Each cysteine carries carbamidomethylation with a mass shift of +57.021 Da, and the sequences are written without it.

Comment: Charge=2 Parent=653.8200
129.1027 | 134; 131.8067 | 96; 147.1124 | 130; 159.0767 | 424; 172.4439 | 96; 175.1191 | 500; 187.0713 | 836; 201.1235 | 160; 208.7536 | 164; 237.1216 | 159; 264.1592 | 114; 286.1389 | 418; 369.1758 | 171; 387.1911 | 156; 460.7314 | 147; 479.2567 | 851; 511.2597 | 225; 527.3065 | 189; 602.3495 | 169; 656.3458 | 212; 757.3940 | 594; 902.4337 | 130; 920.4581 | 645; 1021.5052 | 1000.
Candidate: DAVTYTEH[+15.9949]AKR - 0.70; alternatively something else - 0.30
Assignments: 1021.5052 is y8, 187.0713 is b2, 920.4581 is y7, 757.3940 is y6, 175.1191 is y1, 159.0767 is a2, 286.1389 is b3, 511.2597 is y8 2+, 656.3458 is y5, 527.3065 is y4, 369.1758 is b4-H2O, 201.1235 is VT internal, 387.1911 is b4, 460.7314 is y7 2+

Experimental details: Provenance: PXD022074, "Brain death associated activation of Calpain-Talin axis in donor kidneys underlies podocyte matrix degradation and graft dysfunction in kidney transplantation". Sample organism: Homo sapiens. Sample conditions: run type: fraction series; material: kidney cortex biopsy, pooled; fraction: gel slice 23. The digestion used trypsin. Tandem mass spectra were obtained on Q Exactive HF.